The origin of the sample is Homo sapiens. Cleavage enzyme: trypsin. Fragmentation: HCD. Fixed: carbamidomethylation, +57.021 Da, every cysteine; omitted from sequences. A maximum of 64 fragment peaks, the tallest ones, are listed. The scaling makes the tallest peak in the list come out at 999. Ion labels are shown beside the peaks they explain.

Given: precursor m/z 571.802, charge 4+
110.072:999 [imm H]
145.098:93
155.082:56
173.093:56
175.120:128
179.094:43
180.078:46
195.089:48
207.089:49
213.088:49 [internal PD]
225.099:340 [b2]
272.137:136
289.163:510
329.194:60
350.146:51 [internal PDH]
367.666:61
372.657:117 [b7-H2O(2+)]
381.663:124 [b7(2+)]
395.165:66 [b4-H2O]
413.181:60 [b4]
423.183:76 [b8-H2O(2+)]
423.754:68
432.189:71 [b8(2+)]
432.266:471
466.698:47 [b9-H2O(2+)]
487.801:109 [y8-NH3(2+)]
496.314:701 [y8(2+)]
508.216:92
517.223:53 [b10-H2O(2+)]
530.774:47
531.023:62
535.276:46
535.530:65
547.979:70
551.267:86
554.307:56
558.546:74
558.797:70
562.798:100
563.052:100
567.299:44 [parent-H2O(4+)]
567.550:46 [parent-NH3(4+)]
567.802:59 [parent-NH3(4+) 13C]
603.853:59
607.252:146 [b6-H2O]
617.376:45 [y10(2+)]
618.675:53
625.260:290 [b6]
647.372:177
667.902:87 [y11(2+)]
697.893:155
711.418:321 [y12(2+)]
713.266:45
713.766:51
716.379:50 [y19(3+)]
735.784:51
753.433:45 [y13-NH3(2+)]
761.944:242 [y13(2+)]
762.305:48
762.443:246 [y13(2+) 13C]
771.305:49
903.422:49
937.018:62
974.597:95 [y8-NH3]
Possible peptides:
1. HSSTPDHTSTLEPPRLPQRK, 0.90
Modified residues: none | Elemental formula: C97H158N32O32 | Monoisotopic mass: 2283.1720 Da | Share of listed intensity explained: 57% | Backbone bonds with an ion: 9 of 19 | Protein match: WD repeat and coiled-coil-containing protein (WDCP, Q9H6R7) | Observed mass: 2283.179 Da | Residues the ladder does not order: S3-T4, P5-D6, L11-E12, P13-K20